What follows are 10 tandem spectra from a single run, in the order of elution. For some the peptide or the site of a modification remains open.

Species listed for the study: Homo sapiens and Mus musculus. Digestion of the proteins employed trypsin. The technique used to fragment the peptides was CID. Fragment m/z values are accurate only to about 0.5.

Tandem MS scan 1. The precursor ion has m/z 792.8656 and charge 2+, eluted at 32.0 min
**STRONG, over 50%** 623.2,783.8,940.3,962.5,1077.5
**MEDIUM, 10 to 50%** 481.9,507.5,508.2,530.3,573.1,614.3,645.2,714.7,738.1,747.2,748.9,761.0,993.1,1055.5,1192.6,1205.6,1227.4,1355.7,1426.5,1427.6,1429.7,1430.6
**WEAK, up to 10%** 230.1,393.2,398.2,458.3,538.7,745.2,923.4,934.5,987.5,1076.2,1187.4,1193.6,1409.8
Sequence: [TMT6plex]-YDDMAAC[Carbamidomethyl]MK[TMT6plex] and a sodium ion in place of a proton (+21.982 Da), position not fixed by the fragments [0.90]
What each peak is: 393.2 is b1, 507.5 is y2, 508.2 is b2, 530.3 is y7-H2O++, 645.2 is b3, 738.1 is y4, 783.8 is parent-H2O++, 923.4 is y6-NH3, 940.3 is y6, 1077.5 is y7, 1192.6 is y8, 1193.6 is y8 13C

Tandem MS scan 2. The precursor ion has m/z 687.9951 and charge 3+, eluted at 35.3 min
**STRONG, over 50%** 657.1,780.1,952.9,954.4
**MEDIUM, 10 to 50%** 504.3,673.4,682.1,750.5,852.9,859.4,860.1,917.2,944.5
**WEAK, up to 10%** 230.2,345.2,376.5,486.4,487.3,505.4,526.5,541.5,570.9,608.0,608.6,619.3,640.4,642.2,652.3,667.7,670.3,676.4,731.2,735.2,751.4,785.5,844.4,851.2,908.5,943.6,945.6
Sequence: [TMT6plex]-DFTVSAMHGDMDQK[TMT6plex] with a sodium ion in place of a proton (+21.982 Da); the site is not settled [0.90]
What each peak is: 345.2 is b1, 376.5 is y1, 486.4 is y2-H2O, 487.3 is y2-NH3, 504.3 is y2, 505.4 is y2 13C, 541.5 is y7++, 619.3 is y3, 642.2 is y9++, 657.1 is b10++, 682.1 is parent-H2O+++, 750.5 is y4, 751.4 is y4 13C, 780.1 is b12++, 859.4 is y13++, 944.5 is y6

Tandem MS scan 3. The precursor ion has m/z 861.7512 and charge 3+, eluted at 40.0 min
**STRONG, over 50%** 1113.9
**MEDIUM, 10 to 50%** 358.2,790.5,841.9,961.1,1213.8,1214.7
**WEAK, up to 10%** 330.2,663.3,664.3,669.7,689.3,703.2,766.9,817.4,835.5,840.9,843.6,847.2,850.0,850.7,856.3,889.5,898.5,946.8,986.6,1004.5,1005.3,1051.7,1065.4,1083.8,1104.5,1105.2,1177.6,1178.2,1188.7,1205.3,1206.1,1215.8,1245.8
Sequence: unassigned

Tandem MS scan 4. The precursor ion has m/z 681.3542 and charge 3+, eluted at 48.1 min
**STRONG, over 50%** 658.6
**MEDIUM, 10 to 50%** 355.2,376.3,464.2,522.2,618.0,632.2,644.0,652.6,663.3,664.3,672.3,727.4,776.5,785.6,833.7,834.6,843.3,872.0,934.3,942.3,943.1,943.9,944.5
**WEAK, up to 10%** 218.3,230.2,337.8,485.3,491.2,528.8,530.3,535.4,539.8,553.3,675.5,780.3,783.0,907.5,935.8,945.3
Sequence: [TMT6plex]-AALLEAGMPESTEDK[TMT6plex] with a sodium ion in place of a proton (+21.982 Da); the site is not settled [0.40]
What each peak is: 376.3 is y1, 485.3 is b3, 491.2 is y2, 528.8 is y7++, 618.0 is b10++, 652.6 is b11-H2O++, 658.6 is y10++, 675.5 is parent-H2O+++, 727.4 is b5, 776.5 is b13++

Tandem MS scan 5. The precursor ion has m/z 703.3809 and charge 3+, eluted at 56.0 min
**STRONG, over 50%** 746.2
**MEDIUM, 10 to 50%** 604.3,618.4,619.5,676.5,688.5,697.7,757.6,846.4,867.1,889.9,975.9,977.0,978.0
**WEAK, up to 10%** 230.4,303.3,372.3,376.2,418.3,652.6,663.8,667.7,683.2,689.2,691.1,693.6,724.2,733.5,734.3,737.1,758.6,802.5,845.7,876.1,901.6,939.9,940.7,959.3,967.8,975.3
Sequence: unknown

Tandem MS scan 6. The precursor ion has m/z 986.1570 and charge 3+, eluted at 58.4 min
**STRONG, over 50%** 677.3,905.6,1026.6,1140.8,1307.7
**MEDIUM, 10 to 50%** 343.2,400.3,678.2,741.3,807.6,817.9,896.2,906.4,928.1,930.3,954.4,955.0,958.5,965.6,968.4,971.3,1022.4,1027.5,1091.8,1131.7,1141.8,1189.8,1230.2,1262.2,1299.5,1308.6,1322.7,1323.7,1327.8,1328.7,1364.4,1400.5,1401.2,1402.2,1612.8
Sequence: [TMT6plex]-IGVGGGAASSVQVQGDNTSDLDFGAVQR plus a sodium ion in place of a proton (+21.982 Da), site not determined [0.40]
What each peak is: 343.2 is b1, 400.3 is b2, 677.3 is y6, 678.2 is y6 13C, 741.3 is b7, 905.6 is y8 or b18-H2O++, 958.5 is a10 or b19++, 968.4 is b10-H2O, 1026.6 is b20++, 1131.7 is b22-H2O++, 1140.8 is b22++, 1307.7 is y27++, 1327.8 is b26++, 1612.8 is b16

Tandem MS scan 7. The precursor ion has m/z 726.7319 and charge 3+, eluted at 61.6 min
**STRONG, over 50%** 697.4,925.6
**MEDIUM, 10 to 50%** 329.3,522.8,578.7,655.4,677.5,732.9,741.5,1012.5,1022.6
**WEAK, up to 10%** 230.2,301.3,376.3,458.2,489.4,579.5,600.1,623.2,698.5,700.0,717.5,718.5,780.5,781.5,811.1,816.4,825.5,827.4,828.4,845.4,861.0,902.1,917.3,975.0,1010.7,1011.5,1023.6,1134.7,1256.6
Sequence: [TMT6plex]-VPVGDQPPDIEYQIK[TMT6plex], carrying a sodium ion in place of a proton (+21.982 Da) at an undetermined site [0.90]
What each peak is: 301.3 is a1, 329.3 is b1, 376.3 is y1, 489.4 is y2, 522.8 is y6++, 677.5 is y9++, 697.4 is b5, 698.5 is b5 13C, 700.0 is b11++, 741.5 is y10++, 780.5 is y4, 825.5 is b6, 827.4 is y12++, 845.4 is b13++, 902.1 is b14++, 925.6 is y14++, 1134.7 is b9, 1256.6 is y8

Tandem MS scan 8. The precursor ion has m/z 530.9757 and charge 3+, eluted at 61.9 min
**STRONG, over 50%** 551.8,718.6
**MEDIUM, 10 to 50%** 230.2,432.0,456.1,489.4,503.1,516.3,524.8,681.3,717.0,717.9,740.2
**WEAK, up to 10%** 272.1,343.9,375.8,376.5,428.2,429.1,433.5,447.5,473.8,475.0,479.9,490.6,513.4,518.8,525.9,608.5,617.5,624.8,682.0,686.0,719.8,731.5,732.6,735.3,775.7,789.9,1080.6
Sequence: [TMT6plex]-LSITGTYDLK[TMT6plex] plus a sodium ion in place of a proton (+21.982 Da), site not determined [0.90]
Source protein: Alpha-1-antitrypsin (SERPINA1, P01009)
What each peak is: 376.5 is y1, 489.4 is y2, 490.6 is y2 13C, 524.8 is y7++, 551.8 is b8++, 624.8 is y9++

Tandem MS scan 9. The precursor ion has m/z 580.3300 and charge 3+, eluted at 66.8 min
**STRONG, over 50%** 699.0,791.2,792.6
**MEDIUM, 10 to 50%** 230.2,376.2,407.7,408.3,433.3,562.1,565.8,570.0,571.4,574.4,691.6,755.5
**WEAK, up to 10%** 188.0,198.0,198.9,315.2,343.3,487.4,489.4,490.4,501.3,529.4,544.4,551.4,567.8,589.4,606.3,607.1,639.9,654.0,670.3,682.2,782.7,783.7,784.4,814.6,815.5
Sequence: [TMT6plex]-IWSPLVTEEGK[TMT6plex] plus a sodium ion in place of a proton (+21.982 Da), site not determined [0.90]
Source protein: PDZ and LIM domain protein 1 (Pdlim1, O70400)
What each peak is: 315.2 is a1, 343.3 is b1, 376.2 is y1, 407.7 is y5++, 433.3 is y2, 501.3 is a2, 529.4 is b2, 544.4 is y3-H2O, 562.1 is y3 or y8++, 574.4 is parent-H2O+++, 589.4 is b8++, 654.0 is b9++, 699.0 is y10++, 814.6 is y5

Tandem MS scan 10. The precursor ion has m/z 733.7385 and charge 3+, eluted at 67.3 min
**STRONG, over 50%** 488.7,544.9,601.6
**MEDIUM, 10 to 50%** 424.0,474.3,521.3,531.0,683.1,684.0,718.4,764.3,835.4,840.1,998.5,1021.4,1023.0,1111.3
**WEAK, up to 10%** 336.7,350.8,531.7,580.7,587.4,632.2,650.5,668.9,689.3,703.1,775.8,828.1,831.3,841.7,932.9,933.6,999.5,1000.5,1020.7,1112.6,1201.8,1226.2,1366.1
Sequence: [TMT6plex]-K[TMT6plex]IFQILYANEGEC[Carbamidomethyl]R [0.99]
PTMs: a TMT 6/10/11-plex tag on the N-terminus, a TMT 6/10/11-plex tag on K1 and carbamidomethylation on C13
Elemental formula: C93[13C]8H161N23[15N]2O27S
Cleavages seen: 9 of 13
Cleavage: one end was not made by the enzyme
What each peak is: 350.8 is b2++, 488.7 is b4++, 521.3 is y4, 544.9 is b5++, 587.4 is b1, 601.6 is b6++, 632.2 is y5-H2O, 683.1 is b7++, 718.4 is b8++, 764.3 is y6, 835.4 is y7, 840.1 is b10++, 932.9 is b12++, 998.5 is y8, 999.5 is y8 13C, 1201.8 is b6